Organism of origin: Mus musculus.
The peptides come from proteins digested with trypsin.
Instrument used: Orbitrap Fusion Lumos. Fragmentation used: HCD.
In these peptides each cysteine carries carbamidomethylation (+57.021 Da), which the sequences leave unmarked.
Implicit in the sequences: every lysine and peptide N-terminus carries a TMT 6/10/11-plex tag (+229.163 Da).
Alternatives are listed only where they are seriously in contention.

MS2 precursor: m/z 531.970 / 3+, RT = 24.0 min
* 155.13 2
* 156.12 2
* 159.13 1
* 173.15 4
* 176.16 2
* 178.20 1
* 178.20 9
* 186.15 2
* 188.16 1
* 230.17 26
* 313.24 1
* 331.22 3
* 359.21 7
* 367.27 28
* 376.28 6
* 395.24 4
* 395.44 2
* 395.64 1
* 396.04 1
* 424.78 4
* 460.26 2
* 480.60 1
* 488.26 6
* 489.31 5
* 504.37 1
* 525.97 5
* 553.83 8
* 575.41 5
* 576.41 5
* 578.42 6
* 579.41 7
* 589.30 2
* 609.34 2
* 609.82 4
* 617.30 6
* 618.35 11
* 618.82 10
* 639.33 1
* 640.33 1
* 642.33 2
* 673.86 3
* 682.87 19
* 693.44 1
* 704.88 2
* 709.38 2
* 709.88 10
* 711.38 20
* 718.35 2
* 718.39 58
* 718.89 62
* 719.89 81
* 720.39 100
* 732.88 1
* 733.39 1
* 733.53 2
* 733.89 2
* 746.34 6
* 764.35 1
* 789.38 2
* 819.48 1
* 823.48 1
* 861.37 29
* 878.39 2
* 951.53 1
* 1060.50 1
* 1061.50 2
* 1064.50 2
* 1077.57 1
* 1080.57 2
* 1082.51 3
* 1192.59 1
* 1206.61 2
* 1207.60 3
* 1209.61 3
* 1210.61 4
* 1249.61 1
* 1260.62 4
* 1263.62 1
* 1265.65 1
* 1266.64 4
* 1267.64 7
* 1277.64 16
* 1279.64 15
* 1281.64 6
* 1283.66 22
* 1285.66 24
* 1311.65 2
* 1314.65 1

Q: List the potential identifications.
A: EEEEDKK
Conf.: 0.99

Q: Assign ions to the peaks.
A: 230.17 [cleaved tag], 331.22 [a1+], 359.21 [b1+], 367.27 [y2++], 376.28 [y1+], 424.78 [y3++], 460.26 [a2+], 488.26 [b2+], 489.31 [y4++], 525.97 [parent-H2O+++], 553.83 [y5++], 589.30 [a3+], 609.34 [y6-H2O++], 609.82 [b6++], 617.30 [b3+], 618.35 [y6++], 718.35 [a4+], 733.53 [y2+], 746.34 [b4+], 861.37 [b5+]

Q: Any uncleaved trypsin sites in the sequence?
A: Missed cleavages: 1; C-terminal to K6.